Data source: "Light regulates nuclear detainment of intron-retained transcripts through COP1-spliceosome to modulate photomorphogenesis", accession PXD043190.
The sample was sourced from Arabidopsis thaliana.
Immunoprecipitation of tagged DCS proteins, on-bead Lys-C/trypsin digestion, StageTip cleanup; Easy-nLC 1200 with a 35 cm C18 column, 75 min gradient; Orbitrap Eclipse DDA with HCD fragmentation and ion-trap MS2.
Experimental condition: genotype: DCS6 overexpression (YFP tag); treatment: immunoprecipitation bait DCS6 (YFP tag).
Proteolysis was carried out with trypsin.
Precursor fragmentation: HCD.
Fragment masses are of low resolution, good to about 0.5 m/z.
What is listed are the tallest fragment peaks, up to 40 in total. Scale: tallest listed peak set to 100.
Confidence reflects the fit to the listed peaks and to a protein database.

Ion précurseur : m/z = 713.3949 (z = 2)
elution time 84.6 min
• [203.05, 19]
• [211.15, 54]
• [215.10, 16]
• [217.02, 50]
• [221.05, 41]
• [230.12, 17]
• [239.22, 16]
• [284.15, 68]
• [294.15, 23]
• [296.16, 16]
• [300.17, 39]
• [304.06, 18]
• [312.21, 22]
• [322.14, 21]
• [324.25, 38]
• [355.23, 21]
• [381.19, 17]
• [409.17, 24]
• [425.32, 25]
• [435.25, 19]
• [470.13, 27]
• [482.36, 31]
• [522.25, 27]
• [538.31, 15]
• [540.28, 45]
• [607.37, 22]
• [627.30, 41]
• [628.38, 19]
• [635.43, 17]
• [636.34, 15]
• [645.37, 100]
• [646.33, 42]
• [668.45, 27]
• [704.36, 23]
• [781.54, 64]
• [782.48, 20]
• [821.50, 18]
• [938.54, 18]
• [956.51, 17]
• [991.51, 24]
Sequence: GLLADPTLPLLTDS
Confidence in the match: 99%
Elemental formula: C64H108N14O22 | Precursor mass error: -0.7 ppm | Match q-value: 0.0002
Assigned peaks:
ion	m/z
y2	221.05
y3	322.14
y4	435.25
y6	645.37
y9	956.51
b3	284.15
b4	355.23
b5	470.13
b7	668.45
b8	781.54
b10	991.51
y2-H2O	203.05
y3-H2O	304.06
y6-H2O	627.30
y9-H2O	938.54
precursor-H2O++	704.36
y6-H2O 13C	628.38
y6 13C	646.33
b8 13C	782.48